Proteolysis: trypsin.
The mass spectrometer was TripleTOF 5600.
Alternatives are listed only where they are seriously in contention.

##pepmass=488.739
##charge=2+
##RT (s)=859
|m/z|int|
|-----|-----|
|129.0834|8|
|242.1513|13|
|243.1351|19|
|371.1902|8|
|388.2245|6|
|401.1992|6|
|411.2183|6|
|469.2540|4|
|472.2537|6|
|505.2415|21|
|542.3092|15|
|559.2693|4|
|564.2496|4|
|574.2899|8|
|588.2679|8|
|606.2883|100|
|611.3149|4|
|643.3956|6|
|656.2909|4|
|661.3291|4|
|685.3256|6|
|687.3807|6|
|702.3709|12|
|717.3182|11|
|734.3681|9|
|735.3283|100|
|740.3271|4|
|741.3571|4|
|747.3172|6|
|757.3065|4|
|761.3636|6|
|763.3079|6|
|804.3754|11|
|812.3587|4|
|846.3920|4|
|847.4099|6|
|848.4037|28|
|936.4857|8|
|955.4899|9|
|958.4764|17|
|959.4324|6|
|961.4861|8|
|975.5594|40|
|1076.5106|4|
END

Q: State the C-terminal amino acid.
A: Arginine [R].

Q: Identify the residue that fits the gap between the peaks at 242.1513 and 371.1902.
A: Subtraction gives 129.0389, which matches the residue mass of glutamate (E) (129.0426).

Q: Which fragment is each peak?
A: 242.1513 b3; 243.1351 LE internal; 371.1902 b4; 505.2415 y4; 559.2693 b6; 588.2679 y5-H2O; 606.2883 y5; 656.2909 b7-NH3; 717.3182 y6-H2O; 735.3283 y6; 848.4037 y7

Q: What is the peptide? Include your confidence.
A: GALETSNER (confidence 99%)

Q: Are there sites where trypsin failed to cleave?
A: There are none.

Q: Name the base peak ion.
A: The ion at m/z 606.2883 is y5, corresponding to the last 5 residues (TSNER), charge 1+.